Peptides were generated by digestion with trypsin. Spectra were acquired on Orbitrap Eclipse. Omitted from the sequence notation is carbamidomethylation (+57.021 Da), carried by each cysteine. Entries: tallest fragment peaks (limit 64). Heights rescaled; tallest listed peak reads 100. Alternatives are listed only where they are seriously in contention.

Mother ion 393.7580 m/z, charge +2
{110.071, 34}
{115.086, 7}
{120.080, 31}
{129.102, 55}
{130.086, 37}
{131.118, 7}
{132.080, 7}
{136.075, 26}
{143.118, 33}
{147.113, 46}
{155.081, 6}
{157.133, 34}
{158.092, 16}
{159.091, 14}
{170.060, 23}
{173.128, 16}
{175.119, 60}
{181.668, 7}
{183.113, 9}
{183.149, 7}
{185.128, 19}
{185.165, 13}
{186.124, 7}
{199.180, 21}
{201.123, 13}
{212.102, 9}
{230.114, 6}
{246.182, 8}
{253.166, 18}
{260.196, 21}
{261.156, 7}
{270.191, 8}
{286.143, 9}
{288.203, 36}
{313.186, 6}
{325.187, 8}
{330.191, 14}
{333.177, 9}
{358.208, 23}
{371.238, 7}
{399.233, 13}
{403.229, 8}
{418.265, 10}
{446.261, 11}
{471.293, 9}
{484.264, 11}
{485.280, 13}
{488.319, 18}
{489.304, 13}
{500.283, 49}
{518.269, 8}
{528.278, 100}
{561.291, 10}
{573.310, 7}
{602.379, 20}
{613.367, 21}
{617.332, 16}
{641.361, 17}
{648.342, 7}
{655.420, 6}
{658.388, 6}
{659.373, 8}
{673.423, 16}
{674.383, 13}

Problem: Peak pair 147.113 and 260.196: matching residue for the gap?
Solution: For a gap of 113.083, the match is leucine or isoleucine (L/I), with residue mass 113.084.

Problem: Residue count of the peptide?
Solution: The peptide has 8 residues.

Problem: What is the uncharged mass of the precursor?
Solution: The expression (m/z − 1.00728) × 2 evaluates to 785.501 Da.

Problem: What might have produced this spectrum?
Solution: IALAGTLK (confidence 0.99)

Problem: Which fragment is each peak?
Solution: 129.102 = y1-H2O | 130.086 = y1-NH3 | 147.113 = y1 | 157.133 = a2 | 185.128 = b2 | 201.123 = y4-NH3²⁺ | 212.102 = int. AGT-H2O | 230.114 = int. AGT | 260.196 = y2 | 313.186 = int. ALAG | 418.265 = y4 | 471.293 = y5-H2O | 489.304 = y5 | 673.423 = y7